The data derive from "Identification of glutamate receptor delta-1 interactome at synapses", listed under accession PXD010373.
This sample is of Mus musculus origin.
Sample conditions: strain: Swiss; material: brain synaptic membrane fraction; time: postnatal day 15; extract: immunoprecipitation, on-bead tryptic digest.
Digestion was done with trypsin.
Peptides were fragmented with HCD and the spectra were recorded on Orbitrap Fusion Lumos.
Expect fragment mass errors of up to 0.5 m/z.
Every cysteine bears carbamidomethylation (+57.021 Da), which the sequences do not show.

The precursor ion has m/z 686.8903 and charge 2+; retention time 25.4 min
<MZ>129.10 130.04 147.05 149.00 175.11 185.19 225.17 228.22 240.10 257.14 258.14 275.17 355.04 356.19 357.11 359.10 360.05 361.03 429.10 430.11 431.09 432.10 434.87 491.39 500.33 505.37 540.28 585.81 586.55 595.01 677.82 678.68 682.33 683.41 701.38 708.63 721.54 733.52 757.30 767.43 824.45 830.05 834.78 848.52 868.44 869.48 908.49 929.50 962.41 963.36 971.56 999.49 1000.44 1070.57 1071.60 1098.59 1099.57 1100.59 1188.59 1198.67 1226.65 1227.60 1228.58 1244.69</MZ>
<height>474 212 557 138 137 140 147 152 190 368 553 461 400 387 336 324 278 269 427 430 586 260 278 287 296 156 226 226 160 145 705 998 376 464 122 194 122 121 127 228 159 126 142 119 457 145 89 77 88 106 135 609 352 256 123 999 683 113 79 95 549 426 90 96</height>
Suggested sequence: IALRNQATMVQK (prob. 0.99)
Modified residues: none; Formula: C58H105N19O17S; Precursor mass error: +0.3 ppm; Share of listed intensity explained: 56%; Bond coverage: 6 of 11; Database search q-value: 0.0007; Species: Mus musculus; Measured neutral mass: 1371.766 Da; Residues the ladder does not order: I1-A2, L3-A7
Matched peaks:
129.10: y1-18
147.05: y1
185.19: b2
257.14: y2-18
258.14: y2-17
275.17: y2
434.87: b8^2
500.33: b9^2
505.37: y4
540.28: a5
595.01: y10^2
677.82: precursor-18^2
678.68: precursor-17^2
767.43: b7
868.44: b8
869.48: b8 M+1
971.56: a9
999.49: b9
1000.44: b9 M+1
1070.57: a10
1098.59: b10
1099.57: b10 M+1
1188.59: y10
1198.67: a11
1226.65: b11
1227.60: b11 M+1